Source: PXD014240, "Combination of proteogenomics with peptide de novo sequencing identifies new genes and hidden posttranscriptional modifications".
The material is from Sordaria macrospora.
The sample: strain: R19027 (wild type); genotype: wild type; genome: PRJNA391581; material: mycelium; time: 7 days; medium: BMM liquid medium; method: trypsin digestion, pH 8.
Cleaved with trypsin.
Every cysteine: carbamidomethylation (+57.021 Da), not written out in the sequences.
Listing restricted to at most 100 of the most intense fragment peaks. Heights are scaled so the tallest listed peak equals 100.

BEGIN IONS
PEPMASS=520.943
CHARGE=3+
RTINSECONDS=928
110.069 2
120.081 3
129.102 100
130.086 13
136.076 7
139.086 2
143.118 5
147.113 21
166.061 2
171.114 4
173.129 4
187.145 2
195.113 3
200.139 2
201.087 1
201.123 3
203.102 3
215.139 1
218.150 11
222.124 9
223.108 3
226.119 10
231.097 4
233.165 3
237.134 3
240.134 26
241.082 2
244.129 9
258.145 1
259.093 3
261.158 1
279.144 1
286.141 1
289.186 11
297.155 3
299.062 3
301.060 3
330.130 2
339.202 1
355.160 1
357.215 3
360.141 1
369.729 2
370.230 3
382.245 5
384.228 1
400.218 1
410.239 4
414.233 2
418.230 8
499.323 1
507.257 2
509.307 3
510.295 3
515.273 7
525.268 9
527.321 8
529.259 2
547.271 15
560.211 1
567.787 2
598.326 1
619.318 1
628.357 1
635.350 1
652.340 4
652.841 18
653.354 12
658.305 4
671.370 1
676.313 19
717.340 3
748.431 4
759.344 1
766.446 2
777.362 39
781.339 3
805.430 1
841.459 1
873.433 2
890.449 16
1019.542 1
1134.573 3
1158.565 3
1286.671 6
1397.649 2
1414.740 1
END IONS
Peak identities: y1-H2O = 129.102, y1-NH3 = 130.086, internal GL-CO = 143.118, y1 = 147.113, internal GL = 171.114, internal LT-CO = 187.145, y2-H2O = 200.139, internal EA = 201.087, y2-NH3 = 201.123, internal TE-CO = 203.102, internal LT = 215.139, y2 = 218.150, internal TE = 231.097, b2-H2O = 240.134, internal EE-H2O = 241.082, internal DK = 244.129, b2 = 258.145, internal EE = 259.093, internal GLD = 286.141, y3 = 289.186, b3-H2O = 297.155, internal EEA = 330.130, internal LDK = 357.215, internal TEE = 360.141, y4-H2O = 400.218, b4-H2O = 410.239, internal KGLD = 414.233, y4 = 418.230, b5-H2O = 525.268, y5-H2O = 529.259, y5 = 547.271, y12++ = 652.340, y6-H2O = 658.305, b6 = 671.370, y6 = 676.313, y7-H2O = 759.344, b7-H2O = 766.446, y7 = 777.362, y8 = 890.449, y13-NH3 = 1414.740
Hits:
* EKGLDKLTEEEAAK - almost certain
Mods: none | Molecular formula: C66H113N17O26 | Calculated monoisotopic mass: 1559.8043 Da | Taxon: Sordaria macrospora | Precursor neutral mass: 1559.807 Da | Stretches of unproven order: E1-K2, G3-K6